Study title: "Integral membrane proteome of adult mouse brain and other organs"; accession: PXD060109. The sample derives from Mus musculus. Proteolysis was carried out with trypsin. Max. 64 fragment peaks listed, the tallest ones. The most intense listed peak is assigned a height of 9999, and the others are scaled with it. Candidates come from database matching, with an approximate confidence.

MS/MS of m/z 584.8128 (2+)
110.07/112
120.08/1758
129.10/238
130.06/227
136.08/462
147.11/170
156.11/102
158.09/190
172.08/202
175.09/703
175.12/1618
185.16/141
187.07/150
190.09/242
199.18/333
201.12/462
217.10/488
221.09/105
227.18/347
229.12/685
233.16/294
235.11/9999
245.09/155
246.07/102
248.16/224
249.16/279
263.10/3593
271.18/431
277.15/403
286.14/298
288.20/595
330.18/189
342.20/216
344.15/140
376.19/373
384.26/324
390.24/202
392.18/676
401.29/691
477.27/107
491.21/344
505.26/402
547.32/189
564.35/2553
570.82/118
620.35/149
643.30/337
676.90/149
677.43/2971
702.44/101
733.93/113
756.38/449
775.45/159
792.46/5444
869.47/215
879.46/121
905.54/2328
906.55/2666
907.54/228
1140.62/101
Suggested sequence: EGLLLC(pam)FFR - uncertain
Neutral mass: 1167.611 Da
What each peak is: 175.12 is y1 | 643.30 is y4 | 756.38 is y5 | 869.47 is y6 | 187.07 is b2 | 158.09 is y1-17 | 120.08 is imm(F)